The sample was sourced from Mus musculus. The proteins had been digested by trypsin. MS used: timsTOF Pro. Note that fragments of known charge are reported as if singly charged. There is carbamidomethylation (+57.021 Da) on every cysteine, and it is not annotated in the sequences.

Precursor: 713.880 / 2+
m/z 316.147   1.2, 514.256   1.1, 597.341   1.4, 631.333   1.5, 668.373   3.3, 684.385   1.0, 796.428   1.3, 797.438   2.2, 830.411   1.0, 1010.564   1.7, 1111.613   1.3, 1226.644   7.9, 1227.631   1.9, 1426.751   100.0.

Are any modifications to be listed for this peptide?
Yes, modified as follows: hydroxyisobutyrylation on K5.

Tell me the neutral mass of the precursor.
With 1.00728 as the proton mass, (m/z − 1.00728) × 2 = 1425.745 Da.

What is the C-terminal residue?
K (lysine).

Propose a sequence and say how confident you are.
TVDTK(+86.04)QAHELAK
Certainty: very likely

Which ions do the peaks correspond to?
mz,ion
316.147,b3
597.341,y5
631.333,b5
668.373,y6
796.428,y7
830.411,b7
1010.564,y8
1111.613,y9
1226.644,y10
1426.751,parent

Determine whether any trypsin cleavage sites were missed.
No, none.